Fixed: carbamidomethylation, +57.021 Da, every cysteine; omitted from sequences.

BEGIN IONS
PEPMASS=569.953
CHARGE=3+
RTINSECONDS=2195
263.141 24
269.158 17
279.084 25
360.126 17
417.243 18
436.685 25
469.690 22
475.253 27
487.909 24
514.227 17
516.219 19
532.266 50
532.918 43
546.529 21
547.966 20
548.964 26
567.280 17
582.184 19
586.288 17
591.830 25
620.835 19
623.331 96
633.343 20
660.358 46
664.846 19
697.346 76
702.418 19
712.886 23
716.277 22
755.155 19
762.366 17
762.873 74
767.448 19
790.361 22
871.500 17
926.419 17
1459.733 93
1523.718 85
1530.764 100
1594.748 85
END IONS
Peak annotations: 417.243 -> y3, 532.266 -> y4, 660.358 -> y5, 623.331 -> y10^2, 1523.718 -> y12, 762.366 -> y12^2, 1594.748 -> y13, 1530.764 -> y13-64
Best hit: IAMM[Oxidation]LDM[Oxidation]PLKDIER
Certainty: 0.60
Other candidates: IAM[Oxidation]MLDM[Oxidation]PLKDIER (0.30)
The fragments leave the site open.
Neutral mass: 1706.837 Da

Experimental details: Organism: Caulobacter vibrioides NA1000. Experimental condition: strain: NA1000; material: whole cells. The proteins were cleaved with trypsin. These spectra were measured on timsTOF Pro.